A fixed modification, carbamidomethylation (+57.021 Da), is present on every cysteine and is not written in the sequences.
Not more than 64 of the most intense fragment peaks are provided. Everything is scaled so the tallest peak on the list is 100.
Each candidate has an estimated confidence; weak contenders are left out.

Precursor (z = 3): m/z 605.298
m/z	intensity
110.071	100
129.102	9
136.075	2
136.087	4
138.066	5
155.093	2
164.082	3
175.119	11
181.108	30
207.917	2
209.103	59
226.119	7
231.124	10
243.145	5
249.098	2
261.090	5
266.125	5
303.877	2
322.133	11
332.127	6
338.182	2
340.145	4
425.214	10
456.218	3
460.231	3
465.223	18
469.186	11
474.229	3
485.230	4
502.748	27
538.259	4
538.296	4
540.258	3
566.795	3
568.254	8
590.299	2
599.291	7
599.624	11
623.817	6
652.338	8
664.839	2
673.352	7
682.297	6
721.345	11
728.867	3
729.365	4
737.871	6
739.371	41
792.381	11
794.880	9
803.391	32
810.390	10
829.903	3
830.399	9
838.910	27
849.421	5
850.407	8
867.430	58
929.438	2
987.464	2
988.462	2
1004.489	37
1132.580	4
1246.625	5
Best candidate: HAMEVNKHQSNISYR - 99%
Theoretical neutral mass: 1812.8689 Da
Explained intensity: 90%
Bonds covered: 14 of 14
Protein: Nebulette (NEBL, O76041)
Observed mass: 1812.872 Da
Peaks accounted for:
mz,ion
175.12,y1
338.18,y2
425.21,y3
538.30,y4
652.34,y5
739.37,y6
867.43,y7
1004.49,y8
502.75,y8^2
1132.58,y9
566.80,y9^2
1246.63,y10
623.82,y10^2
673.35,y11^2
737.87,y12^2
803.39,y13^2
838.91,y14^2
209.10,b2
340.15,b3
469.19,b4
568.25,b5
682.30,b6
810.39,b7
474.23,b8^2
538.26,b9^2
849.42,y7-H2O
850.41,y7-NH3
987.46,y8-NH3
664.84,y11-NH3^2
728.87,y12-H2O^2
729.37,y12-NH3^2
794.88,y13-NH3^2
829.90,y14-H2O^2
830.40,y14-NH3^2
322.13,b3-H2O
792.38,b7-H2O
929.44,b8-H2O
465.22,b8-H2O^2
181.11,a2
540.26,a5
599.29,p-H2O^3
599.62,p-NH3^3
243.15,int NK
261.09,int ME
266.13,int HQ
332.13,int AME
110.07,immonium H
136.08,immonium Y
988.46,y8-NH3+i

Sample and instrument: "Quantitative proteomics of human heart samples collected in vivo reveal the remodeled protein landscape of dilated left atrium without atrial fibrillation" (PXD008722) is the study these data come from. The sample under study is from Homo sapiens. Conditions of this sample: material: right atrium biopsy; clinical group: mitral valve regurgitation; fraction: 7. Proteolysis was carried out with trypsin. Fragmentation by HCD; spectra measured on Q Exactive.